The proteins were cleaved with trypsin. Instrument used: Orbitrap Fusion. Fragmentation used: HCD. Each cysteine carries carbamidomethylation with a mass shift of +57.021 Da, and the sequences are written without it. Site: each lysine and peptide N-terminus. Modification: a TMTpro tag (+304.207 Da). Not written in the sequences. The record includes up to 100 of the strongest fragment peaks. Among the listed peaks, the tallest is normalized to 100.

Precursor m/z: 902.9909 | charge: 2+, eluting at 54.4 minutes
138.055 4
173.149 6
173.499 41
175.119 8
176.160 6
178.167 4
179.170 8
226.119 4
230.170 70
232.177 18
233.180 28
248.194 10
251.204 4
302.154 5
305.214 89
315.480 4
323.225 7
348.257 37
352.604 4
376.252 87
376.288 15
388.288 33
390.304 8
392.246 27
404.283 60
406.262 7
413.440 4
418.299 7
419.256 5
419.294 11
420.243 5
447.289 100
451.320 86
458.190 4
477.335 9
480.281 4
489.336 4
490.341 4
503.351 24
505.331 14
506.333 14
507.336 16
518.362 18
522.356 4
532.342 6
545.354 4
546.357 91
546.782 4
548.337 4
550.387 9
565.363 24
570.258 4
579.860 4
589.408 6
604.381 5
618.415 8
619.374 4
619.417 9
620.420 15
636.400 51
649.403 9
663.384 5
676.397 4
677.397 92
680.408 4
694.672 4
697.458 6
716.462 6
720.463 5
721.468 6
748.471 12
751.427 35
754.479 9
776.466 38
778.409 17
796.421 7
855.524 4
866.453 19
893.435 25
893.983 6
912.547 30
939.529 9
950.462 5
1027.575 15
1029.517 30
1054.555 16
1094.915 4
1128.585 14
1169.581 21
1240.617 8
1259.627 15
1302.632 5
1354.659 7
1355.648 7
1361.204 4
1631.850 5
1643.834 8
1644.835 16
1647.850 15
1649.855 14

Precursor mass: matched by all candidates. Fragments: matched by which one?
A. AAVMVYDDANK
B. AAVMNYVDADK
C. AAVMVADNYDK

Option A. b and y ions matched in the spectrum: 18 for A, 8 for B and 10 for C.

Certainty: confident, 99%
Interpreted peaks: 447.289 b2; 677.397 b4; 546.357 b3; 305.214 cleaved tag; 376.252 b1; 451.320 y1; 636.400 y3; 776.466 b5; 348.257 a1; 751.427 y4; 1029.517 y6; 565.363 y2; 1169.581 b8; 866.453 y5; 518.362 a3; 1054.555 b7; 1259.627 y8; 1128.585 y7; 748.471 a5; 419.294 a2; 939.529 b6; 649.403 a4; 1240.617 b9; 1354.659 b10; 893.983 prec-H2O++; 302.154 int. AVM; 548.337 y2-NH3; 619.374 y3-NH3